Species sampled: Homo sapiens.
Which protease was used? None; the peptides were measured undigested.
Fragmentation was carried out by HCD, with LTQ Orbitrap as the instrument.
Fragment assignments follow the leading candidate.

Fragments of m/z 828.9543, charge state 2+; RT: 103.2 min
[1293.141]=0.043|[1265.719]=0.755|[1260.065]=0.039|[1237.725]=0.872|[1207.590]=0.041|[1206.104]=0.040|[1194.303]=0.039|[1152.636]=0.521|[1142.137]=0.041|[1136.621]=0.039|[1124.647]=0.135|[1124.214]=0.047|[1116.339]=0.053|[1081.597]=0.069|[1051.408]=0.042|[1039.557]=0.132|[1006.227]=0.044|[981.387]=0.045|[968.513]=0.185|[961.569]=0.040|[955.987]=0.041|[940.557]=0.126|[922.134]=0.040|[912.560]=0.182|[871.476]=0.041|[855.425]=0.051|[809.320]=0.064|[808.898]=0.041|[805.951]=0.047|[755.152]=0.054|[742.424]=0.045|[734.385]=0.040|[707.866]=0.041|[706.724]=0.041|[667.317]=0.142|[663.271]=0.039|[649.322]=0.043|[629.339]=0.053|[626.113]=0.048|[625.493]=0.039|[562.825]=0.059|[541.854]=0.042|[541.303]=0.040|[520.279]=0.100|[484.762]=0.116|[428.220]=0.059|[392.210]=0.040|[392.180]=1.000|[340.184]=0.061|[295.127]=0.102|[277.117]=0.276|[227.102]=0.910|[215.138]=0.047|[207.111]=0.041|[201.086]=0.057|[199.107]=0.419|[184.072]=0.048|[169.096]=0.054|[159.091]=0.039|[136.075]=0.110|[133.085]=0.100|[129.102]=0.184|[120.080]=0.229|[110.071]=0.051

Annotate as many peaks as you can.
295.127: y2, 392.180: y3, 629.339: b5, 742.424: b6, 968.513: b8, 484.762: b8++, 1081.597: b9, 541.303: b9++, 1152.636: b10, 1265.719: b11, 277.117: y2-H2O, 1124.647: a10, 1237.725: a11, 340.184: internal-LPE, 120.080: imm(F)

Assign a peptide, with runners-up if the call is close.
LPDFRLPEIAIPEF
Confidence in the match: almost certain, 99%

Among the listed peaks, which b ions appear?
b5, b6, b8, b9, b10 and b11.